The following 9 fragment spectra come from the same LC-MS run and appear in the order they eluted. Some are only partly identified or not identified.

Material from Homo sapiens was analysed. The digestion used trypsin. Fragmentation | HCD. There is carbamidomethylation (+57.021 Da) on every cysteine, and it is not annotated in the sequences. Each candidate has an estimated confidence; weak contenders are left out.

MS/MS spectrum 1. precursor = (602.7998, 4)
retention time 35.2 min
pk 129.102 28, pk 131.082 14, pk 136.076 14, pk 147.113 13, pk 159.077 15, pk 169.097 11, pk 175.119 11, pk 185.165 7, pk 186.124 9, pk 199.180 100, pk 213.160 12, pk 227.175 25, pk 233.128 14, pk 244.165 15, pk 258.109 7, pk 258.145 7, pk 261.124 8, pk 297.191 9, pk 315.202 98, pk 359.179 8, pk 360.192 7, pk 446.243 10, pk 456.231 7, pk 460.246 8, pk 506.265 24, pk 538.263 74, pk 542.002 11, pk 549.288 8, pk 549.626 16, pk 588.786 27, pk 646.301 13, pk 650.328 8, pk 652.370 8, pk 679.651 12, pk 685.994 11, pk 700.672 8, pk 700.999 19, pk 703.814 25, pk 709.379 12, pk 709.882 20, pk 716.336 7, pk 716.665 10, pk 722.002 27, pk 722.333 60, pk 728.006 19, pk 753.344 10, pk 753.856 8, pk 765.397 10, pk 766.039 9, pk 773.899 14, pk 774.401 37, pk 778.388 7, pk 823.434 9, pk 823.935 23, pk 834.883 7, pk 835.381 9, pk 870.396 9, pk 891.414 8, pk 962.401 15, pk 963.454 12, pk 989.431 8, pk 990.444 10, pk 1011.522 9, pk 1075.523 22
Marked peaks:
- immonium Y, 136.08
- y1, 175.12
- a2, 199.18
- b2, 227.18
- y9^3, 359.18
- y9-CH4SO^2, 506.27
- y9^2, 538.26
- y10^2, 588.79
- y11^2, 646.30
- y5, 650.33
- b6-NH3, 652.37
- y12^2, 703.81
- y19^3, 728.01
- y13^2, 753.34
- y6, 778.39
- y14^2, 834.88
- y14^2 isotope, 835.38
- y15^2, 870.40
- y9-CH4SO, 1011.52
- y9, 1075.52
Candidate sequences: {"LIQEGKAYVDDTPAEQM(+15.99)KAER": "99%"}
Calculated mass: 2407.1689 Da

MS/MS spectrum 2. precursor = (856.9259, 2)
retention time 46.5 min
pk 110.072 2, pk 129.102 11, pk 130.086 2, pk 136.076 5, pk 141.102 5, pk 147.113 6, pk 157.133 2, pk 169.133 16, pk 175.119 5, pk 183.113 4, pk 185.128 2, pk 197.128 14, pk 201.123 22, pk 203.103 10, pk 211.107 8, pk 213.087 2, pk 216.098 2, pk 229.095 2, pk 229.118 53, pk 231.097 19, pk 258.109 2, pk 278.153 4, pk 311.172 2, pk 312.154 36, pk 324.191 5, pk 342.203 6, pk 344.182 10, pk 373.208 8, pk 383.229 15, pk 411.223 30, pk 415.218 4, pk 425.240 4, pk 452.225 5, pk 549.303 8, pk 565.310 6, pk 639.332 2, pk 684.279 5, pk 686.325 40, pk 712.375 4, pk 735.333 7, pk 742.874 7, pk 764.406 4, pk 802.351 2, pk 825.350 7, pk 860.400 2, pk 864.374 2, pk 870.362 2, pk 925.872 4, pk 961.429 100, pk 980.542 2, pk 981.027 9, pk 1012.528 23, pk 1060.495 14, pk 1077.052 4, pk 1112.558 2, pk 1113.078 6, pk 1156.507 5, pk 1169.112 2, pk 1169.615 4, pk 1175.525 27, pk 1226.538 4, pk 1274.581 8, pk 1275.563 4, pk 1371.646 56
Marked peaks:
- y1-H2O, 129.10
- y1-NH3, 130.09
- y1, 147.11
- internal PV-CO, 169.13
- internal PV, 197.13
- a2, 201.12
- b2-H2O, 211.11
- b2, 229.12
- internal QE, 258.11
- y2, 278.15
- internal PVN(+0.98), 312.15
- b3-H2O, 324.19
- b3, 342.20
- internal PVN(+0.98)V, 411.22
- internal IPVN(+0.98), 425.24
- internal PEAQEE, 684.28
- y12^2, 686.33
- y6, 735.33
- y13^2, 742.87
- y7, 864.37
- y8, 961.43
- y9, 1060.50
- y10, 1175.53
- y11, 1274.58
- y12, 1371.65
Candidate sequences: {"EVIPVN(+0.98)VPEAQEEMK": "99%"}
Calculated mass: 1711.8339 Da

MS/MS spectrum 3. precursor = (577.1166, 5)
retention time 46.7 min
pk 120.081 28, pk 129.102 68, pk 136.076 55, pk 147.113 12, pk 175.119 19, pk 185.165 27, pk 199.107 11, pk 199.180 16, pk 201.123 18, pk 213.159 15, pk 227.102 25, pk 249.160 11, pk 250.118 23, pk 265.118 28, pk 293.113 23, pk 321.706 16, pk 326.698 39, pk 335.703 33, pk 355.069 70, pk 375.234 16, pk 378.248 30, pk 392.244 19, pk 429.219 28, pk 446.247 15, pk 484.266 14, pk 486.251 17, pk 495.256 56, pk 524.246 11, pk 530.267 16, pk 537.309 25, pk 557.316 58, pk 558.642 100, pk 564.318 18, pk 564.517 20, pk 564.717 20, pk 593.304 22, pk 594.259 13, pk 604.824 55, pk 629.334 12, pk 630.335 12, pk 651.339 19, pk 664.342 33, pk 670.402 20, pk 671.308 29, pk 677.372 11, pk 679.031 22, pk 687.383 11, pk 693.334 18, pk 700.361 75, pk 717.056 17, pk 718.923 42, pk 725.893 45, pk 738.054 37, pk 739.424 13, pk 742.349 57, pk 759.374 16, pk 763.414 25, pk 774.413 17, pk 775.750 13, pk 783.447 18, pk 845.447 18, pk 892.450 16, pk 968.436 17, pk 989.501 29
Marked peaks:
- immonium F, 120.08
- immonium Y, 136.08
- y1, 175.12
- b7-H2O^2, 326.70
- b7^2, 335.70
- b8^2, 392.24
- b5, 429.22
- y5-CH4SO, 530.27
- internal LIFY, 537.31
- b6, 557.32
- y15^3, 558.64
- prec-CH4SO^5, 564.32
- prec-CH4SO^5 isotope, 564.52
- prec-CH4SO^5 2nd isotope, 564.72
- b11^2, 604.82
- y6-CH4SO, 629.33
- y17^3, 651.34
- b7, 670.40
- y6, 693.33
- y18^3, 700.36
- y19^3, 738.05
- y20^3, 775.75
Candidate sequences: {"RASGGKLIFYDLRGEGVKLQVM(+15.99)ANSR": "90%"}
Calculated mass: 2880.5392 Da

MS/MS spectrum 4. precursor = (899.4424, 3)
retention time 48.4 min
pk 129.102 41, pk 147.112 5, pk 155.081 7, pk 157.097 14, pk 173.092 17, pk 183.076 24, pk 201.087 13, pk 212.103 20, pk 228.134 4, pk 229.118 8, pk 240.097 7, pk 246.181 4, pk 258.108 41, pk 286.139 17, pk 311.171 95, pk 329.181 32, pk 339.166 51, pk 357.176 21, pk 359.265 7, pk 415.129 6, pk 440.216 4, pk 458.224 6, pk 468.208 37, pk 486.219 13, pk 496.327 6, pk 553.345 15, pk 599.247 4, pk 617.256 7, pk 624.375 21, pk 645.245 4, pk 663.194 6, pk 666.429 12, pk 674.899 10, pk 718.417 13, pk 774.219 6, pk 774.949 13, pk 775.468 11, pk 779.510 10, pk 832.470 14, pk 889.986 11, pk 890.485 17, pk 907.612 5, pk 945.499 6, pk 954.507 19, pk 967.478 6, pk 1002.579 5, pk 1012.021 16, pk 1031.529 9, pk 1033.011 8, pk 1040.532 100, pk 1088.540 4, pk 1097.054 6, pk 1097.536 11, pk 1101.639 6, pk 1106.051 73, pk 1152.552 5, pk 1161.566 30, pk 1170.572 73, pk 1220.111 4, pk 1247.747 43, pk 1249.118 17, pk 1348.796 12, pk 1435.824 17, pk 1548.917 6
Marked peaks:
- y1-H2O, 129.10
- y1, 147.11
- internal GV, 157.10
- a2, 173.09
- b2-H2O, 183.08
- b2, 201.09
- internal PN, 212.10
- internal AGV, 228.13
- internal VE, 229.12
- b3-H2O, 240.10
- y2, 246.18
- b3, 258.11
- internal GVE, 286.14
- a4, 329.18
- b4-H2O, 339.17
- b4, 357.18
- y3, 359.27
- a5, 458.22
- b5-H2O, 468.21
- b5, 486.22
- y4, 496.33
- y5, 553.35
- b6-H2O, 599.25
- b6, 617.26
- y11^2, 624.38
- y6, 666.43
- y12^2, 674.90
- y13^2, 718.42
- y7, 779.51
- y15^2, 832.47
- y16^2, 889.99
- y16^2 isotope, 890.49
- y8, 907.61
- y17-H2O^2, 945.50
- y17^2, 954.51
- y18^2, 1012.02
- y19-H2O^2, 1031.53
- y19^2, 1040.53
- y20-H2O^2, 1097.05
- y20-NH3^2, 1097.54
- y20^2, 1106.05
- y21-H2O^2, 1161.57
- y21^2, 1170.57
- y22^2, 1220.11
- y11, 1247.75
- y12, 1348.80
- y13, 1435.82
- y14, 1548.92
Candidate sequences: {"EAGVEMGDEDDLSTPNEKLLGHLVK": "99%"}
Calculated mass: 2695.3011 Da

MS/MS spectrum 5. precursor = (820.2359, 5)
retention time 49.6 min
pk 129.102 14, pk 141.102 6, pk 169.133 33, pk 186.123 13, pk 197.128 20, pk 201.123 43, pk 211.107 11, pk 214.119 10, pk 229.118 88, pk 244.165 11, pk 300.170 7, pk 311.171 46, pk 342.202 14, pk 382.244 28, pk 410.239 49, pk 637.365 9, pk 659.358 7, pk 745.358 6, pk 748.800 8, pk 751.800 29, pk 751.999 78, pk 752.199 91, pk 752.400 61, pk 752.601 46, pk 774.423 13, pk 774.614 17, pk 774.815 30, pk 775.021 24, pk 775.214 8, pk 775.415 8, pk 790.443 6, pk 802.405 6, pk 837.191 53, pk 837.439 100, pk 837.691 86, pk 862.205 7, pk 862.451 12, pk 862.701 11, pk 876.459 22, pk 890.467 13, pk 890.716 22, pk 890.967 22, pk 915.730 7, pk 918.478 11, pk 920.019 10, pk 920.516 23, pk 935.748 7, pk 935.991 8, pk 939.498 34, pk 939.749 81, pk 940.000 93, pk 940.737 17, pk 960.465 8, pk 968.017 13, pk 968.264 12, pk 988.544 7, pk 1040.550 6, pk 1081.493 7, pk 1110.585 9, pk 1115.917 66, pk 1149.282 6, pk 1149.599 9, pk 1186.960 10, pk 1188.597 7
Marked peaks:
- y1-H2O, 129.10
- a2, 201.12
- b2-H2O, 211.11
- b2, 229.12
- y2, 244.17
- b3, 342.20
- y11^2, 637.37
- y17^3, 659.36
- y33^5, 752.00
- y33^5 isotope, 752.20
- y33^5 2nd isotope, 752.40
- y33^5 3rd isotope, 752.60
- y34^5, 774.61
- y34^5 isotope, 774.82
- y34^5 2nd isotope, 775.02
- y34^5 3rd isotope, 775.21
- y7, 876.46
- y16^2, 920.02
- y17^2, 988.54
- y27^3, 1040.55
- y29^3, 1115.92
Candidate sequences: {"EVIPVN(+0.98)VPEAQEEMKEVAKHPKNPEVGLKPVWYSPK": "45%", "EVIPVNVPEAQEEMKEVAKHPKN(+0.98)PEVGLKPVWYSPK": "15%", "EVIPVNVPEAQ(+0.98)EEMKEVAKHPKNPEVGLKPVWYSPK": "15%", "EVIPVNVPEAQEEMKEVAKHPKNPEVGLKPVWYSPK at M+1": "10%"}

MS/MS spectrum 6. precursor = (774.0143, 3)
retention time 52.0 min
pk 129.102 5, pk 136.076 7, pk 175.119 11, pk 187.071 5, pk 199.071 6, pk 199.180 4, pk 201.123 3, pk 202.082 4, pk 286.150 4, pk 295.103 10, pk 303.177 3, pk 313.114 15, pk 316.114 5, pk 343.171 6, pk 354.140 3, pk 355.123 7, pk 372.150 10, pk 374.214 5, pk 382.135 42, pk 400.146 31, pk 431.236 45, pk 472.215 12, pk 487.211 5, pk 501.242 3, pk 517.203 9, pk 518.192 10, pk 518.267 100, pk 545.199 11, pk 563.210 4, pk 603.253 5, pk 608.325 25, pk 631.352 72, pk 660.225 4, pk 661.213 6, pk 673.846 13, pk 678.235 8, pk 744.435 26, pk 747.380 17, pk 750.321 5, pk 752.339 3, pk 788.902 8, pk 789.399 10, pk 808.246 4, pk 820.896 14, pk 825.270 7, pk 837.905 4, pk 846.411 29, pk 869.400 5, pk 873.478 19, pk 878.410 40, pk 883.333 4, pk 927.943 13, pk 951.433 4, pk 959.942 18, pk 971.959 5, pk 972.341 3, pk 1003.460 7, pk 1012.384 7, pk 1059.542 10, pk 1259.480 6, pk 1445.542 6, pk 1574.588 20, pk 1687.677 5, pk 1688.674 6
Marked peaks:
- immonium Y, 136.08
- y1, 175.12
- internal GE, 187.07
- b2-H2O, 199.07
- internal LS, 201.12
- internal SN, 202.08
- y2-NH3, 286.15
- y2, 303.18
- b3-H2O, 313.11
- internal GEE, 316.11
- internal RGE, 343.17
- y3, 374.21
- b4-H2O, 400.15
- y4, 431.24
- internal RGEE, 472.22
- y5-NH3, 501.24
- y5, 518.27
- b5-H2O, 563.21
- y11^2, 608.33
- y6, 631.35
- y12^2, 673.85
- b6-H2O, 678.24
- y7, 744.44
- y13^2, 747.38
- y8, 873.48
- y10, 1059.54
Candidate sequences: {"Q(+0.98)SNSYDMFMRGEEILSGAQR": "80%", "QSN(+0.98)SYDMFMRGEEILSGAQR": "15%"}
Same sequence; the site is what is uncertain.

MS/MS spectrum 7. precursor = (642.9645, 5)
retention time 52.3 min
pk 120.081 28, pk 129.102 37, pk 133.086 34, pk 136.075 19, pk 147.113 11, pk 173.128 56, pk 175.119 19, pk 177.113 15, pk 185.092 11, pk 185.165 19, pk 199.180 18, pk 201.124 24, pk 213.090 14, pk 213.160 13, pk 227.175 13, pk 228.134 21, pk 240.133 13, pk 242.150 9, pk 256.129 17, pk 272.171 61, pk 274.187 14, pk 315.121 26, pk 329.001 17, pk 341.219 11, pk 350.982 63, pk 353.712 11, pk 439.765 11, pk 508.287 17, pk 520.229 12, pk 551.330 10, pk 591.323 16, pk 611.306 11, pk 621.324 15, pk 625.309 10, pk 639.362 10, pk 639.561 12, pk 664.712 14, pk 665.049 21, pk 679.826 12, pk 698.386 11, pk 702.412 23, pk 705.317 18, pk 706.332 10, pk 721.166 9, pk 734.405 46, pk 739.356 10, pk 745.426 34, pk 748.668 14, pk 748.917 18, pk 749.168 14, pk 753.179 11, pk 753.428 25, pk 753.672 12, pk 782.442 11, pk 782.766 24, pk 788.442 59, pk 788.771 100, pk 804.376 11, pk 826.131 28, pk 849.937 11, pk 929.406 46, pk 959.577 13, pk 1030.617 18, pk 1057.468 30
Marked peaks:
- immonium Y, 136.08
- a2, 173.13
- y1, 175.12
- b2, 201.12
- y7^2, 439.77
- y4, 508.29
- y10^2, 591.32
- b5, 621.32
- b16^3, 639.36
- y17^3, 664.71
- y17^3 isotope, 665.05
- y12^2, 698.39
- y18^3, 702.41
- b6, 734.41
- y19^3, 745.43
- y20^3, 788.44
- y20^3 isotope, 788.77
- y21^3, 826.13
Candidate sequences: {"SLEKYIIEELNVRKVTLSTDKNKYGIR at M+1": "90%"}
Calculated mass: 3208.7820 Da

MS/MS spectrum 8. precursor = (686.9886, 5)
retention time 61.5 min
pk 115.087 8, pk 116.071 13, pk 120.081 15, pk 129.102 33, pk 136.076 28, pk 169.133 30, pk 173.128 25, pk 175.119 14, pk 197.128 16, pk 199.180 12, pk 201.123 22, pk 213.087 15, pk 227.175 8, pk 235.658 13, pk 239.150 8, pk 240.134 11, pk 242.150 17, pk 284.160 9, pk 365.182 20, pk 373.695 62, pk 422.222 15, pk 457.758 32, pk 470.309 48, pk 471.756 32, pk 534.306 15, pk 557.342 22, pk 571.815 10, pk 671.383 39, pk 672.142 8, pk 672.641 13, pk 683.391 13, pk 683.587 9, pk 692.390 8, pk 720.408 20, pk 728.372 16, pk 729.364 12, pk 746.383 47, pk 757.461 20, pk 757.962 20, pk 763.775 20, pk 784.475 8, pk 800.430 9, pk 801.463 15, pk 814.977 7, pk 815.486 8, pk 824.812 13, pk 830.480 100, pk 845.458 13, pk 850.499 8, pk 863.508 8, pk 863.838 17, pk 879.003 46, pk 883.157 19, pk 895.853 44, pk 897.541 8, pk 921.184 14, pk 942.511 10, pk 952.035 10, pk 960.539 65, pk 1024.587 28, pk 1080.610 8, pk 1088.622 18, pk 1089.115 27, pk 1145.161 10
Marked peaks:
- b2^2, 129.10
- immonium Y, 136.08
- internal PV-CO, 169.13
- internal SI-CO, 173.13
- y1, 175.12
- internal PV, 197.13
- internal II-CO, 199.18
- internal SI, 201.12
- internal PD, 213.09
- internal II, 227.18
- y4^2, 235.66
- internal IQ, 242.15
- internal PVS, 284.16
- b6-NH3^2, 365.18
- b6^2, 373.70
- b7^2, 422.22
- y4, 470.31
- b8^2, 471.76
- b4, 534.31
- y5, 557.34
- b10^2, 571.82
- y6, 671.38
- y18^3, 683.39
- prec-NH3^5, 683.59
- b12^2, 692.39
- b6-H2O, 728.37
- b6-NH3, 729.36
- b6, 746.38
- y13^2, 757.46
- y13^2 isotope, 757.96
- y20^3, 763.78
- y7, 784.48
- y21^3, 801.46
- y14^2, 814.98
- y22^3, 830.48
- b22^3, 845.46
- y15^2, 850.50
- y23^3, 863.51
- y23^3 isotope, 863.84
- y16^2, 879.00
- b23^3, 883.16
- y24^3, 895.85
- b8, 942.51
- y17-NH3^2, 952.04
- y17^2, 960.54
- y18^2, 1024.59
- y19^2, 1088.62
- y19^2 isotope, 1089.12
- y20^2, 1145.16
Candidate sequences: {"KKNYPDPVSIIQKYGADALRLYLINSPVVR": "99%"}
Calculated mass: 3429.9136 Da

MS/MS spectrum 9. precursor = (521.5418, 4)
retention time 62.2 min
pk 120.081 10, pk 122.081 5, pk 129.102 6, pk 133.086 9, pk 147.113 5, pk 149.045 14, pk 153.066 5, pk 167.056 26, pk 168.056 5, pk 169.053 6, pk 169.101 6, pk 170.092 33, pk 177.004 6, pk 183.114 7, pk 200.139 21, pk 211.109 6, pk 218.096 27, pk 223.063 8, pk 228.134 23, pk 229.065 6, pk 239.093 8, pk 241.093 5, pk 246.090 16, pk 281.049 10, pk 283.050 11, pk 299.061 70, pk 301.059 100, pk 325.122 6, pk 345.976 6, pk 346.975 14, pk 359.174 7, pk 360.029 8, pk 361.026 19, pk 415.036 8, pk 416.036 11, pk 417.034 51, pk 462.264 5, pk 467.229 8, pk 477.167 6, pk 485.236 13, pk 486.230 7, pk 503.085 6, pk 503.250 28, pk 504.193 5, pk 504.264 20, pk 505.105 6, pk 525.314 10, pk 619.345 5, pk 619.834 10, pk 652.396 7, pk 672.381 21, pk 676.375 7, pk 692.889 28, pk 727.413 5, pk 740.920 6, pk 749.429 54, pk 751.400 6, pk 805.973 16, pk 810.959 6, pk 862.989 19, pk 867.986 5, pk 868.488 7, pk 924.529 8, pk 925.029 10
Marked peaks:
- immonium F, 120.08
- y1-H2O, 129.10
- y1, 147.11
- a2, 218.10
- b2-NH3, 229.07
- b2, 246.09
- b3, 359.17
- y12^3, 462.26
- y5, 525.31
- y6, 672.38
- y12^2, 692.89
- y13-NH3^2, 740.92
- y13^2, 749.43
- y14^2, 805.97
- y15^2, 862.99
Candidate sequences: {"NMINIISRLQEVFGHAIK": "90%"}
Calculated mass: 2082.1408 Da